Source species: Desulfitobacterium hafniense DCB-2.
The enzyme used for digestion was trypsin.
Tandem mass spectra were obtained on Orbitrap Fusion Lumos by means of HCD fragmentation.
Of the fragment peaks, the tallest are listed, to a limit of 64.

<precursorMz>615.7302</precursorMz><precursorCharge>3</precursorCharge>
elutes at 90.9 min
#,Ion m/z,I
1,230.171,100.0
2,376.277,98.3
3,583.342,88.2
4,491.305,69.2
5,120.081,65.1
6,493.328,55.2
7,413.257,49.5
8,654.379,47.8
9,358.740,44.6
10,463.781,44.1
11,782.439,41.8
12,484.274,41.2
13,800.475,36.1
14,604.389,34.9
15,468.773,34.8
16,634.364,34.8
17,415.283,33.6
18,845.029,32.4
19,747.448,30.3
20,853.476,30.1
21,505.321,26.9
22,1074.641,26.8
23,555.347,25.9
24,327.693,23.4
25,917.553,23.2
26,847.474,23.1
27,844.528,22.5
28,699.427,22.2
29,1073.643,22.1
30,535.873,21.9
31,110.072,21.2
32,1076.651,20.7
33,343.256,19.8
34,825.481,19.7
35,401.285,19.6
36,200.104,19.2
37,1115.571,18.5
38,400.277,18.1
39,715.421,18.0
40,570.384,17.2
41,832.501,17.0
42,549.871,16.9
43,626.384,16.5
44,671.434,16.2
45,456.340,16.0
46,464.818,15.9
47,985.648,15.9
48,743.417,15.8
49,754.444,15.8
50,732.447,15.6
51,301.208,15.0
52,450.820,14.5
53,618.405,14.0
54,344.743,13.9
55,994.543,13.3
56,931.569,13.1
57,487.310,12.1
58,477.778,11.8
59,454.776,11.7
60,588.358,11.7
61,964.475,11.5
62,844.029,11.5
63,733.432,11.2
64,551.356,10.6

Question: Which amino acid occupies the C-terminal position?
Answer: It is lysine (K).

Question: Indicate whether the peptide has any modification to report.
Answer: Yes. Reportable: a TMT 6/10/11-plex tag on the N-terminus, a TMT 6/10/11-plex tag on K1 and a TMT 6/10/11-plex tag on K10.

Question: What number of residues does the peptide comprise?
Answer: A total of 10 residues.

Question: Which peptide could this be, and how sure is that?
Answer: [TMT6plex]-K[TMT6plex]ELVGIIEEK[TMT6plex]
Conf.: 99%
Could also be: nothing close

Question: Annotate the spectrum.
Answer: 230.17 [intact tag], 376.28 [y1], 493.33 [b5²⁺], 358.74 [b2²⁺], 634.36 [y3], 415.28 [b3²⁺], 747.45 [y4], 505.32 [y2], 917.55 [y6], 549.87 [b6²⁺], 464.82 [b4²⁺], 985.65 [b5], 487.31 [y2-H2O]

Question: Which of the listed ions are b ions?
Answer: b2, b3, b4, b5 and b6.

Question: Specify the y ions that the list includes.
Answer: y1, y2, y3, y4 and y6.

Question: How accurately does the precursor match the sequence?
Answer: Calc. m/z 615.7270, error +5.2 ppm.